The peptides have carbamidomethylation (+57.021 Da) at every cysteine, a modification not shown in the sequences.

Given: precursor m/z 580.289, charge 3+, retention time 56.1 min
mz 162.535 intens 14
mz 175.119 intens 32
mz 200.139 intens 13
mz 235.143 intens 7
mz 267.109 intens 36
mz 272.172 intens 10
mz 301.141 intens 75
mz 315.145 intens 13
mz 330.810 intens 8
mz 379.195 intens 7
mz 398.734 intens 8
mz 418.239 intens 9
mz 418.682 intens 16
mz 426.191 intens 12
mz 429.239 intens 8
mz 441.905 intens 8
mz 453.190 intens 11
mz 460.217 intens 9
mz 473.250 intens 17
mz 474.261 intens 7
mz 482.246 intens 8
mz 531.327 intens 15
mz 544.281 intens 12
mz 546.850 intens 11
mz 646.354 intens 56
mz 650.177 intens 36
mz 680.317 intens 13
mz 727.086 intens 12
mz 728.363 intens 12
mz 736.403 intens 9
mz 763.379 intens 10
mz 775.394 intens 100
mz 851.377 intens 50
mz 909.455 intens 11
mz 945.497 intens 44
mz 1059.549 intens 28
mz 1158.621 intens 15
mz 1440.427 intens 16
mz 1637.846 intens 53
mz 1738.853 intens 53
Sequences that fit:
1. HEWQVNGLEDIKDR: 99%
Mods: none
Molecular formula: C75H115N23O25
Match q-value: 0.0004
Residues the ladder does not order: H1-E2, K12-D13
Assignments: y1 (175.119); b2 (267.109); internal WQ (315.145); y6-H2O++ (379.195); y3 (418.239); b7++ (426.191); b3 (453.190); y8++ (473.250); y4 (531.327); y5 (646.354); b5 (680.317); y12-NH3++ (728.363); y6 (775.394); b7 (851.377); y8 (945.497); y9 (1059.549); y10 (1158.621); parent (1738.853)

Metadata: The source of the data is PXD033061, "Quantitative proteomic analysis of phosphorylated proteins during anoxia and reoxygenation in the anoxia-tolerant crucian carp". The specimen is from Carassius carassius. The sample: material: brain; extract: phosphopeptides (TiO2 enrichment). Protein digestion was performed with trypsin. Recorded on Q Exactive.